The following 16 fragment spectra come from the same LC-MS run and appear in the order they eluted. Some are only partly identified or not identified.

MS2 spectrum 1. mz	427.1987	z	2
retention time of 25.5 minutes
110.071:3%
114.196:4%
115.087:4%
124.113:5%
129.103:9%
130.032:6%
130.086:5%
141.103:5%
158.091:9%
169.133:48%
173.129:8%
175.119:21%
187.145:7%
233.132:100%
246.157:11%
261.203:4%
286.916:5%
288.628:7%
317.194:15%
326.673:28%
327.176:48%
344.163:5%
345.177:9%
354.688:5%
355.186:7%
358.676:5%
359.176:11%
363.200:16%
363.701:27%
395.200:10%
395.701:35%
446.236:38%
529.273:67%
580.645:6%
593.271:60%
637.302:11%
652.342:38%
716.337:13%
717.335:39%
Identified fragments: 175.119 y1, 246.157 y2, 317.194 y3, 446.236 y4, 593.271 y5, 158.091 y1-NH3, 529.273 y5-CH4SO, 288.628 y5-NH3²⁺, 344.163 b3-CH4SO, 233.132 a2, 395.200 prec-CH4SO²⁺
Top candidate: M[Oxidation]IM[Oxidation]EAAR
How sure: 99%
Formula: C33H60N10O12S2
Calculated monoisotopic mass: 852.3834 Da
Intensity explained: 45%
Source protein: Dynein, axonemal, heavy chain 3, isoform D (Dnah3, Q9VZ77)
Order taken from the database: M1-I2

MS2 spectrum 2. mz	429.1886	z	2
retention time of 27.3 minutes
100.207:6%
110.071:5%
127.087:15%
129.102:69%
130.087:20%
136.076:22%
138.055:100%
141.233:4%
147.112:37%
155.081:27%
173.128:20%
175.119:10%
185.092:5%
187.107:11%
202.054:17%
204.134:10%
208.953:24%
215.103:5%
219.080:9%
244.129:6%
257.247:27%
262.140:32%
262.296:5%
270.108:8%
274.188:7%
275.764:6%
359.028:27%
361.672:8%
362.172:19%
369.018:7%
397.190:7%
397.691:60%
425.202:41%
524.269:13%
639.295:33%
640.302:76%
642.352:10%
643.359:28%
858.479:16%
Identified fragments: 147.112 y1, 262.140 y2, 425.202 y3, 524.269 y4, 639.295 y5, 219.080 b2, 129.102 y1-H2O, 130.087 y1-NH3, 244.129 y2-H2O, 155.081 b2-CH4SO, 270.108 b3-CH4SO, 397.190 prec-CH4SO²⁺, 136.076 Y immonium
Top candidate: AM[Oxidation]DVYDK
How sure: 99%
Formula: C36H56N8O14S
Calculated monoisotopic mass: 856.3637 Da
Intensity explained: 38%
Source protein: Dynein, axonemal, heavy chain 3, isoform D (Dnah3, Q9VZ77)
Order taken from the database: A1-M2

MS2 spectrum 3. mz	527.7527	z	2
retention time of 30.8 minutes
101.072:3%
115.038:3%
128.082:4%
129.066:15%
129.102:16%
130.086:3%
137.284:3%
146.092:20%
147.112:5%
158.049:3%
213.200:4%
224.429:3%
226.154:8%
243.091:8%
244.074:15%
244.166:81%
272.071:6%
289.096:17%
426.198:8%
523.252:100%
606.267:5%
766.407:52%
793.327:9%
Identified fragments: 147.112 y1, 244.166 y2, 766.407 y7, 289.096 b2, 129.102 y1-H2O, 130.086 y1-NH3, 226.154 y2-H2O, 272.071 b2-NH3, 793.327 b7-H2O, 101.072 a1, 426.198 internal PNVD, 523.252 internal PPNVD
Top candidate: QC[Carbamidomethyl]PPNVDPK
How sure: 90%
Formula: C44H71N13O15S
Calculated monoisotopic mass: 1053.4913 Da
Intensity explained: 79%
Source protein: Cilia- and flagella-associated protein 43 (Dmel\CG17687, Q9VU57)
Order taken from the database: Q1-C2, P3-D7

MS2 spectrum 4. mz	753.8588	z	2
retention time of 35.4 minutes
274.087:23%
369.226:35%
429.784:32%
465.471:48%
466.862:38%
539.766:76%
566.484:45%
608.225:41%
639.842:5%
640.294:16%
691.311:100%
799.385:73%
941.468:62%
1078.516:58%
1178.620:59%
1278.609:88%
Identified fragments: 369.226 y3, 799.385 y7, 941.468 y9, 1078.516 y10, 539.766 y10²⁺, 1278.609 y12
Top candidate: VEAEHAAEEATPPR
How sure: 90%
Formula: C63H99N19O24
Calculated monoisotopic mass: 1505.7110 Da
Intensity explained: 49%
Source protein: Dynein-1, subspecies f (Dhc98D, Q9VAV5)
Order taken from the database: V1-E2, A3-E4, E8-T11, P12-R14

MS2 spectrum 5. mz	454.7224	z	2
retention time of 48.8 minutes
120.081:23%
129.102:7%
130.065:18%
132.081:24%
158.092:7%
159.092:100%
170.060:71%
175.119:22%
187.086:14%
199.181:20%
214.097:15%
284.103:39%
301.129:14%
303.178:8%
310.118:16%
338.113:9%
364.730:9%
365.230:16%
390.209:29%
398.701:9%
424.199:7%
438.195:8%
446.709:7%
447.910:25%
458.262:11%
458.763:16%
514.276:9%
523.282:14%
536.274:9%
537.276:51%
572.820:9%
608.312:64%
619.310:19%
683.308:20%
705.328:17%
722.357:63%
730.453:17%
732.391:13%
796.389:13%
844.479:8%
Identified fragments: 175.119 y1, 303.178 y2, 390.209 y3, 537.276 y4, 608.312 y5, 722.357 y6, 301.129 b2, 158.092 y1-NH3, 705.328 y6-NH3, 284.103 b2-NH3, 120.081 F immonium, 159.092 W immonium
Top candidate: WNAFSQR
How sure: 99%
Formula: C41H57N13O11
Calculated monoisotopic mass: 907.4300 Da
Intensity explained: 50%
Source protein: Male fertility factor kl5 (kl-5, Q5LJN5)
Order taken from the database: none

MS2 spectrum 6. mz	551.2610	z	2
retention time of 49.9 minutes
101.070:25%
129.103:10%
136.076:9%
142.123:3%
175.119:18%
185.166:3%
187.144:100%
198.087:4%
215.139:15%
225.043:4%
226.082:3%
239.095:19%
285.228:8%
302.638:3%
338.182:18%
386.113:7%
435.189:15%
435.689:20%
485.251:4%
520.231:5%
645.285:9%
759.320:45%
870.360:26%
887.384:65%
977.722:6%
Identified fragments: 175.119 y1, 338.182 y2, 485.251 y3, 645.285 y4, 759.320 y5, 887.384 y6, 215.139 b2, 870.360 y6-NH3, 187.144 a2, 101.070 Q immonium, 136.076 Y immonium
Top candidate: TLQNC[Carbamidomethyl]FYR
How sure: 99%
Formula: C48H72N14O14S
Calculated monoisotopic mass: 1100.5073 Da
Intensity explained: 75%
Order taken from the database: T1-L2

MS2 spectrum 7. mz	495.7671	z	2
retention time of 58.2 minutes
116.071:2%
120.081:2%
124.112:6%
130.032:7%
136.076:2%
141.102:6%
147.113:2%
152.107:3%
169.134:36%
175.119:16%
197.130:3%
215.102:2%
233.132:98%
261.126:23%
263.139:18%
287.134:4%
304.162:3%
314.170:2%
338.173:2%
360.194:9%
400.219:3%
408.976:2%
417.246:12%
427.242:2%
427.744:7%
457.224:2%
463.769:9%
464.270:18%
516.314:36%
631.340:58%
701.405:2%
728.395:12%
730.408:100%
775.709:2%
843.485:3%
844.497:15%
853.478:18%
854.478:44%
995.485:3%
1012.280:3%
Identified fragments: 175.119 y1, 304.162 y2, 417.246 y3, 516.314 y4, 631.340 y5, 730.408 y6, 843.485 y7, 261.126 b2, 360.194 b3, 287.134 y2-NH3, 400.219 y3-NH3, 197.130 b2-CH4SO, 233.132 a2, 463.769 prec-CH4SO²⁺, 215.102 internal VD, 314.170 internal VDV
Top candidate: M[Oxidation]IVDVLER
How sure: 99%
Formula: C42H75N11O14S
Calculated monoisotopic mass: 989.5216 Da
Intensity explained: 64%
Source protein: AT05261p (CG31652, Q58CJ1)
Order taken from the database: none

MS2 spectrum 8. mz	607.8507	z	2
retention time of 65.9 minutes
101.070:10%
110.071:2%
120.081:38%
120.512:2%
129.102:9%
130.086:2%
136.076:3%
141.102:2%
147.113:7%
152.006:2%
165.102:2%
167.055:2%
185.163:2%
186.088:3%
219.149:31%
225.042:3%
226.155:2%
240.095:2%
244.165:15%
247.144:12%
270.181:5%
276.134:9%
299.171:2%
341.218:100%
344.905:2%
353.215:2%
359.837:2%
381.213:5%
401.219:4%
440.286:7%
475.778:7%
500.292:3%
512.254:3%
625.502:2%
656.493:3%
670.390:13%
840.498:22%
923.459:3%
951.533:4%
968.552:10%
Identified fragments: 147.113 y1, 244.165 y2, 341.218 y3, 440.286 y4, 670.390 y6, 840.498 y8, 968.552 y9, 247.144 b2, 129.102 y1-H2O, 130.086 y1-NH3, 226.155 y2-H2O, 951.533 y9-NH3, 219.149 a2, 186.088 internal QG, 270.181 internal GIV, 276.134 internal FQ, 299.171 internal QGI, 401.219 internal GIVM, 101.070 Q immonium, 120.081 F immonium
Top candidate: VFQGIVMVPPK
How sure: 99%
Formula: C58H95N13O13S
Calculated monoisotopic mass: 1213.6893 Da
Intensity explained: 85%
Source protein: Dynein, axonemal, heavy chain 3, isoform D (Dnah3, Q9VZ77)
Order taken from the database: V1-F2, G4-I5, V6-M7

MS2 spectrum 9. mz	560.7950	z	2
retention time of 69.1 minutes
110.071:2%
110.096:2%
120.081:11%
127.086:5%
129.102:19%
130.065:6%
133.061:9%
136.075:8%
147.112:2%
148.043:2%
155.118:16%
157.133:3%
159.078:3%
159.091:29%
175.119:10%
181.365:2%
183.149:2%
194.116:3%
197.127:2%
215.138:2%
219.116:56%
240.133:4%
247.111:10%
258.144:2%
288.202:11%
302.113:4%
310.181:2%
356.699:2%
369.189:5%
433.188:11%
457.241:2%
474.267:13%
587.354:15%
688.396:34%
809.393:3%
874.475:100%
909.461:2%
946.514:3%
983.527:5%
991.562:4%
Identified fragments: 175.119 y1, 288.202 y2, 474.267 y4, 587.354 y5, 688.396 y6, 874.475 y7, 247.111 b2, 433.188 b3, 457.241 y4-NH3, 369.189 b3-CH4SO, 219.116 a2, 197.127 internal TL-H2O, 215.138 internal TL, 159.091 W immonium
Top candidate: M[Oxidation]VWTLGELR
How sure: 99%
Formula: C50H81N13O14S
Calculated monoisotopic mass: 1119.5747 Da
Intensity explained: 70%
Order taken from the database: M1-V2, G6-E7

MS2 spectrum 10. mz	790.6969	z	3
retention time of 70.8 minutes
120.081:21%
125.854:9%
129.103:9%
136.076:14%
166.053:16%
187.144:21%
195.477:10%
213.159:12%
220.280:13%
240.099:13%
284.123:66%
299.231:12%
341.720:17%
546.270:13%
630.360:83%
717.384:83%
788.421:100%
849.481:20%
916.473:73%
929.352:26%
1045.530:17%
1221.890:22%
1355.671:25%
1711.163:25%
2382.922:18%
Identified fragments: 630.360 y6, 717.384 y7, 788.421 y8, 916.473 y9, 1045.530 y10, 929.352 b7, 284.123 internal PAD, 120.081 F immonium
Top candidate: LMNM[Oxidation]M[Oxidation]FEPADLEQASPATVSR
How sure: 35%
Other candidates: LM[Oxidation]NM[Oxidation]MFEPADLEQASPATVSR (30%); LM[Oxidation]NMM[Oxidation]FEPADLEQASPATVSR (25%)
Source protein: Dynein, axonemal, heavy chain 3, isoform D (Dnah3, Q9VZ77)

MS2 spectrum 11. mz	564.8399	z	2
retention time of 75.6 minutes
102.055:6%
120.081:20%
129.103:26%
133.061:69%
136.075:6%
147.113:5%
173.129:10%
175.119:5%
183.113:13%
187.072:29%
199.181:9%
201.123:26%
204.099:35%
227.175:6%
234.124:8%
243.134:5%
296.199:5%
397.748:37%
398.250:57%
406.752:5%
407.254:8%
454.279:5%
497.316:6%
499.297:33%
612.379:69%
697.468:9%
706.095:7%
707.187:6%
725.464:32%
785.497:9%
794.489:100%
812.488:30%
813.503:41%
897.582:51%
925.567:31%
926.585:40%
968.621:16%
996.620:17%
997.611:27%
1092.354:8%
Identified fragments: 133.061 y1, 204.099 y2, 499.297 b5, 612.379 b6, 725.464 b7, 812.488 b8, 406.752 b8²⁺, 925.567 b9, 996.620 b10, 187.072 y2-NH3, 794.489 b8-H2O, 397.748 b8-H2O²⁺, 697.468 a7, 897.582 a9, 968.621 a10, 173.129 internal LS-CO, 183.113 internal LS-H2O, 199.181 internal LL-CO, 201.123 internal LS, 227.175 internal LL
Top candidate: RGTALLLSLAN
How sure: 99%
Formula: C49H89N15O15
Calculated monoisotopic mass: 1127.6663 Da
Intensity explained: 67%
Order taken from the database: R1-L5

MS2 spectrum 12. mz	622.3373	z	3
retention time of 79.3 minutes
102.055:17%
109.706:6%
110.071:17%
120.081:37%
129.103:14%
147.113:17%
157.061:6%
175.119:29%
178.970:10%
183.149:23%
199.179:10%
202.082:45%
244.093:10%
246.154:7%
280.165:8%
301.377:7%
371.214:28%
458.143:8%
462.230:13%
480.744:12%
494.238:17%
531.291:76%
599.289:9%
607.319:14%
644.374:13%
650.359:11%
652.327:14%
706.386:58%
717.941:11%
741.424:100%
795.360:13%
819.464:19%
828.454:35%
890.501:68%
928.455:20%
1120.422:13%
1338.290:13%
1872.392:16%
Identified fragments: 175.119 y1, 531.291 y5, 644.374 y6, 741.424 y7, 371.214 y7²⁺, 828.454 y8, 244.093 b2, 494.238 b4, 607.319 b5, 706.386 b6, 819.464 b7, 890.501 b8, 110.071 H immonium
Top candidate: DQLHIVLAM[Oxidation]SPIGDALR
How sure: 99%
Formula: C81H137N23O25S
Calculated monoisotopic mass: 1863.9877 Da
Intensity explained: 57%
Source protein: Dynein axonemal heavy chain 7 (Dhc36C, A0A6H2EJG3)
Order taken from the database: D1-Q2, L3-H4, G13-L16

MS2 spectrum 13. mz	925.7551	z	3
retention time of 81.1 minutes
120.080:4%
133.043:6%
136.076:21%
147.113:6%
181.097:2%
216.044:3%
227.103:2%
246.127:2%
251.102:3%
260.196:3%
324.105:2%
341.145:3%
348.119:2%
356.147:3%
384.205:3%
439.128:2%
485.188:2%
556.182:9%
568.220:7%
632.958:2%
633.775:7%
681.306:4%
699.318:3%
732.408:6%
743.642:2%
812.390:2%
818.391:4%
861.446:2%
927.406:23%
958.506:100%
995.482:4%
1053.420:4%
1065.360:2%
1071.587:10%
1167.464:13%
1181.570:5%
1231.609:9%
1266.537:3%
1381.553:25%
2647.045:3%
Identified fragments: 147.113 y1, 260.196 y2, 732.408 y6, 861.446 y7, 958.506 y8, 1071.587 y9, 1231.609 y10, 384.205 b3, 1053.420 b8, 1167.464 b9, 1266.537 b10, 633.775 b10²⁺, 1381.553 b11, 227.103 internal PE, 439.128 internal DYC[Carbamidomethyl], 485.188 internal PEEE, 699.318 internal PEEETI, 120.080 F immonium, 133.043 C(cam) immonium, 136.076 Y immonium
Top candidate: VFHFYEDDNVDYC[Carbamidomethyl]LPEEETILK
How sure: 99%
Formula: C126H179N27O42S
Calculated monoisotopic mass: 2774.2422 Da
Intensity explained: 73%
Order taken from the database: V1-H3, F4-D8, E17-I20

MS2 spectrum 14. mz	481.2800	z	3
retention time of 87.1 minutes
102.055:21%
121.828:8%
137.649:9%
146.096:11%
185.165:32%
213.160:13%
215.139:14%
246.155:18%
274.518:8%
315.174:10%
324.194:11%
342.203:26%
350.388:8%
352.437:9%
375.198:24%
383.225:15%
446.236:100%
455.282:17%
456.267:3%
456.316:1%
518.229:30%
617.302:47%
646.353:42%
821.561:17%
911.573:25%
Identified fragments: 246.155 y2, 375.198 y3, 446.236 y4, 646.353 y6, 213.160 b2, 342.203 b3, 455.282 b4, 324.194 b3-H2O, 185.165 a2, 102.055 E immonium
Top candidate: IVELVLESLAEAR
How sure: 99%
Formula: C64H112N16O21
Calculated monoisotopic mass: 1440.8188 Da
Intensity explained: 59%
Source protein: Male fertility factor kl5 (kl-5, Q5LJN5)
Order taken from the database: I1-V2, V5-E7, S8-L9, A12-R13

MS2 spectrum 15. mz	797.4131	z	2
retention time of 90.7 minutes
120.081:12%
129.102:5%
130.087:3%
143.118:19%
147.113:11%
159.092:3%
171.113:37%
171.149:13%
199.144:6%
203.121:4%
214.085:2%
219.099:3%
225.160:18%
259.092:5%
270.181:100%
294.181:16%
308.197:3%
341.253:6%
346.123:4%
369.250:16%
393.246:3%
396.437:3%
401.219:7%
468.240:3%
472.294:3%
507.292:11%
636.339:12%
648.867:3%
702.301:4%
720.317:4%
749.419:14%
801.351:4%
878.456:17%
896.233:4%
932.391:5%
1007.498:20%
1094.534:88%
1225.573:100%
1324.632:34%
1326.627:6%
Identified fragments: 147.113 y1, 294.181 y2, 393.246 y3, 507.292 y4, 636.339 y5, 749.419 y6, 878.456 y7, 1007.498 y8, 1094.534 y9, 1225.573 y10, 1324.632 y11, 171.113 b2, 270.181 b3, 369.250 b4, 129.102 y1-H2O, 130.087 y1-NH3, 143.118 a2, 341.253 a4, 171.149 internal VV-CO, 199.144 internal VV, 259.092 internal EE, 346.123 internal SEE, 120.081 F immonium
Top candidate: GLVVMSEELENVFK
How sure: 99%
Formula: C71H116N16O23S
Calculated monoisotopic mass: 1592.8120 Da
Intensity explained: 88%
Source protein: Dynein heavy chain at 16F (Dhc16F, Q9VWZ3)
Order taken from the database: G1-L2

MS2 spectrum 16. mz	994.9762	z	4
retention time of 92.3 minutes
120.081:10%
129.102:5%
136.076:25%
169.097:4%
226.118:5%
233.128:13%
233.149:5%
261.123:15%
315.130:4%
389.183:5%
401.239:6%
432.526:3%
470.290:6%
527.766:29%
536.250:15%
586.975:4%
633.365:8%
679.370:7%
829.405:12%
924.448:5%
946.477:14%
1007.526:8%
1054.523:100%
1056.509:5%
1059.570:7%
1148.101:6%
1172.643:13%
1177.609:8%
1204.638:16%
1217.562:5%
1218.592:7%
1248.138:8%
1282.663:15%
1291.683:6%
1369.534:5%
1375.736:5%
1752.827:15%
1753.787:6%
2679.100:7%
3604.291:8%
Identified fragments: 829.405 y7, 1054.523 y9, 527.766 y9²⁺, 1217.562 y10, 1752.827 y14, 470.290 b4, 633.365 b5, 946.477 b8, 1059.570 b9, 1172.643 b10, 679.370 b12²⁺, 924.448 b16²⁺, 129.102 y1-H2O, 226.118 internal PQ, 233.128 internal YP-CO, 261.123 internal YP, 315.130 internal NAE, 389.183 internal QYP, 536.250 internal PYFQ, 120.081 F immonium, 136.076 Y immonium
Top candidate: KIVEYPTDLINAEM[Oxidation]VDMM[Oxidation]VPYFQYPQYTFEAAK
How sure: 40%
Other candidates: KIVEYPTDLINAEM[Oxidation]VDM[Oxidation]MVPYFQYPQYTFEAAK (35%); KIVEYPTDLINAEMVDM[Oxidation]M[Oxidation]VPYFQYPQYTFEAAK (10%)
Source protein: Male fertility factor kl3 (kl-3, A8Y5B7)

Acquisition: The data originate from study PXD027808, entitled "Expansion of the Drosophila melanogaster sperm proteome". Sample source (organism): Drosophila melanogaster. Experimental condition: strain: w1118; material: sperm from seminal vesicles; time: 7 days old; medium: cornmeal medium. Proteins were cut into peptides with trypsin. Analysis was carried out on Q Exactive.